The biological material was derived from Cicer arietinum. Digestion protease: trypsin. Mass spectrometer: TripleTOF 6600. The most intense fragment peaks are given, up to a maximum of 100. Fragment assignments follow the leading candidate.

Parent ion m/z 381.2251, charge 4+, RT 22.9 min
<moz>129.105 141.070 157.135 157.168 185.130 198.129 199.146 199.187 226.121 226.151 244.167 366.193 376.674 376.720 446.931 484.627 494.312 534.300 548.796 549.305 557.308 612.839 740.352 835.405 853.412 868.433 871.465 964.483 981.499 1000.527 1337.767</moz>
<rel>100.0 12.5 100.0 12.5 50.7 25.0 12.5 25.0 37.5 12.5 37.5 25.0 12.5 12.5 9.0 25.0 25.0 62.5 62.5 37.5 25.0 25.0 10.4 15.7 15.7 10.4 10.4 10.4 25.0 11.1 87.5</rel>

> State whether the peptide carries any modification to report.
No, none.

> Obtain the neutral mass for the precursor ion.
In daltons, 1520.871, from (m/z − 1.00728) × 4.

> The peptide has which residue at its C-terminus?
Residue: lysine (K).

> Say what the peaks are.
a2 157.135, b2 185.130, internal PQ 226.121, y2 244.167, y9³⁺ 366.193, parent-H2O⁴⁺ 376.720, y4 494.312, y9²⁺ 548.796, y10²⁺ 612.839, y7 871.465, y11 1337.767

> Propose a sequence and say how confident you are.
{"AIIKPQYVDHIPK": "99%"}

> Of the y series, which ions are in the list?
y2, y4, y7, y9, y10 and y11.

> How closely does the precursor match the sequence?
The m/z calculates to 381.2252, so the error is -0.1 ppm.

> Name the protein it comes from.
ABC transporter E family member 2 (LOC101490016, A0A1S2YZE0), residues 166 to 178.